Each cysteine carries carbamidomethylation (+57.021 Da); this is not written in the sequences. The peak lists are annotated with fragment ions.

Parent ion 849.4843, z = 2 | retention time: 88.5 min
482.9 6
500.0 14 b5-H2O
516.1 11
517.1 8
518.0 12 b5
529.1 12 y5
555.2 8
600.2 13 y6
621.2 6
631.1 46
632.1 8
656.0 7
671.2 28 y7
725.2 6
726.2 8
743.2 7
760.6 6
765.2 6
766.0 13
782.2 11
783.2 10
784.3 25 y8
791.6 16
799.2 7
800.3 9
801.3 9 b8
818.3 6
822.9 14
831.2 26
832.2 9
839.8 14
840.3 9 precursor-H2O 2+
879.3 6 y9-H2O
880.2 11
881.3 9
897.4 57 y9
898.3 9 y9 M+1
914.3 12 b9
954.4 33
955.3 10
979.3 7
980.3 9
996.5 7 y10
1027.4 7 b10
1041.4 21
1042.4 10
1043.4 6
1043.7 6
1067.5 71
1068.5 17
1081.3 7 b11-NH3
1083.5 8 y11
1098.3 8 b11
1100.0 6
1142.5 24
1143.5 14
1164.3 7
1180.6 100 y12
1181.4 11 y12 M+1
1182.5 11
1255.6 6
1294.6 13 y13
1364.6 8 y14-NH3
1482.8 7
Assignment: TNTSNPSVLIAAGLLAR (probable, 90%)
Matched intensity: 40%
Bonds covered: 9 of 16
Observed mass: 1696.954 Da
Order not shown by the fragments: T1-S4, G13-R17

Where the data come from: The sample analysed here came from Rhizobium cf. leguminosarum. Sample details: material: whole cell lysate; treatment: sulfoquinovose. The proteins underwent trypsin digestion. Instrument used: LTQ Orbitrap Elite. Fragmentation used: CID. Fragments were measured at unit resolution, so match them within 0.5 m/z.